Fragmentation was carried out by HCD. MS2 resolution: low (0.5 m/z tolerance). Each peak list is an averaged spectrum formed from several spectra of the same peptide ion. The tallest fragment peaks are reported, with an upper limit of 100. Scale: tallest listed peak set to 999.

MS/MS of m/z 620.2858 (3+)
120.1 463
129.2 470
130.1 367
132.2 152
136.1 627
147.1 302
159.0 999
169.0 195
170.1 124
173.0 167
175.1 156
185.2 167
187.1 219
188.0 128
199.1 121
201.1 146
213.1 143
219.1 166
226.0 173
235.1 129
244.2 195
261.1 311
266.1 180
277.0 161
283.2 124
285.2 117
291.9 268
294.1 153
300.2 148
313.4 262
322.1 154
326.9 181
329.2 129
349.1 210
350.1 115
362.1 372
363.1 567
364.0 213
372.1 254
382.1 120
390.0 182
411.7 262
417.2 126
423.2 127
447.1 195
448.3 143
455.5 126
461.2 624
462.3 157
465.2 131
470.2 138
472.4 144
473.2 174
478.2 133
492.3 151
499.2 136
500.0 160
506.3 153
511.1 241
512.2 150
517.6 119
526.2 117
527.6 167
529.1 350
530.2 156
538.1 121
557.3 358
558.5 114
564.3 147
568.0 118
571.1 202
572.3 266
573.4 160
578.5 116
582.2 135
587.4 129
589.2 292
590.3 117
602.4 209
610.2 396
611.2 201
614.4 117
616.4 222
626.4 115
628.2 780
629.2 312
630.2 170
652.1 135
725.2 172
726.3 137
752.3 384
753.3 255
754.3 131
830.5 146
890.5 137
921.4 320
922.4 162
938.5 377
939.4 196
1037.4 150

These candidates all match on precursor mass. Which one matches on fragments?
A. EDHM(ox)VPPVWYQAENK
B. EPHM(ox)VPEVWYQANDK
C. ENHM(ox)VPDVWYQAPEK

Answer: A

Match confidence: very high
Fragment matches: 129.2 -> y1-H2O+ | 136.1 -> Y immonium | 147.1 -> y1+ | 159.0 -> W immonium | 261.1 -> y2+ | 363.1 -> b6++ | 382.1 -> b3+ | 411.7 -> b7++ | 461.2 -> y4+ | 462.3 -> y4+ iso1 | 529.1 -> b4+ | 530.2 -> b4+ iso1 | 568.0 -> y9++ | 589.2 -> y5+ | 590.3 -> y5+ iso1 | 610.2 -> b5-H2O+ | 611.2 -> b5-H2O+ iso1 | 616.4 -> y10++ | 628.2 -> b5+ | 629.2 -> b5+ iso1 | 725.2 -> b6+ | 752.3 -> y6+ | 921.4 -> b8+ | 922.4 -> b8+ iso1 | 938.5 -> y7+ | 939.4 -> y7+ iso1 | 1037.4 -> y8+